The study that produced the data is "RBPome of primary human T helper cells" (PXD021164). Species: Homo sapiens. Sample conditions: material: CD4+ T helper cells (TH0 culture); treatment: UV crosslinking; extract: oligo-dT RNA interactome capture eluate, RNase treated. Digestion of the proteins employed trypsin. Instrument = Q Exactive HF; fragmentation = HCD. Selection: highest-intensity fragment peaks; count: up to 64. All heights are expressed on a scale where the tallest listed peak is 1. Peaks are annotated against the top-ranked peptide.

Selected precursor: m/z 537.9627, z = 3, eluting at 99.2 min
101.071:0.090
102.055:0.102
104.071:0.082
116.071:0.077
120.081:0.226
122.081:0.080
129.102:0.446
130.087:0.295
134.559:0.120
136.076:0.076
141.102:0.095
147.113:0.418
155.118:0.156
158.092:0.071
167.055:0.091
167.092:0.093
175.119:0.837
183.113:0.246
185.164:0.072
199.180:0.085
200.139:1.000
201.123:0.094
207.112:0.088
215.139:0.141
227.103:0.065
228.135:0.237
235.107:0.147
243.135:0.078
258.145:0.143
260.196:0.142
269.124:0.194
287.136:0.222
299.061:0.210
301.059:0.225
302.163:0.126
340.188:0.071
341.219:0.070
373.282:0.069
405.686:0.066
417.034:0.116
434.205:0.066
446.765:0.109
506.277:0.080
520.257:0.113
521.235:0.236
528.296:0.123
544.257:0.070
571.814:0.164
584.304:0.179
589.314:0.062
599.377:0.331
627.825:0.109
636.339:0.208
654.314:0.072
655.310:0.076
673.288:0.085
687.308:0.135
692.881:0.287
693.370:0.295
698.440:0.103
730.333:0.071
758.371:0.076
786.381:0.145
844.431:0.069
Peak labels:
  147.113 y1
  260.196 y2
  373.282 y3
  599.377 y5
  698.440 y6
  446.765 y7(2+)
  528.296 y8(2+)
  571.814 y9(2+)
  636.339 y10(2+)
  692.881 y11(2+)
  228.135 b2
  341.219 b3
  129.102 y1-H2O
  130.087 y1-NH3
  627.825 y10-NH3(2+)
  200.139 a2
  340.188 internal PEL
  102.055 Imm-E
  136.076 Imm-Y
Match: NLLESYH(cam)VPELIK 0.90
Modifications: carbamidomethylation on H7 | Molecular formula: C74H118N18O22 | Precursor error: -0.3 ppm | Intensity explained: 41% | Bond coverage: 10 of 12 | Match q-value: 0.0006 | Protein's organism: Homo sapiens | Neutral mass: 1610.866 Da | Order not shown by the fragments: N1-L2, P9-E10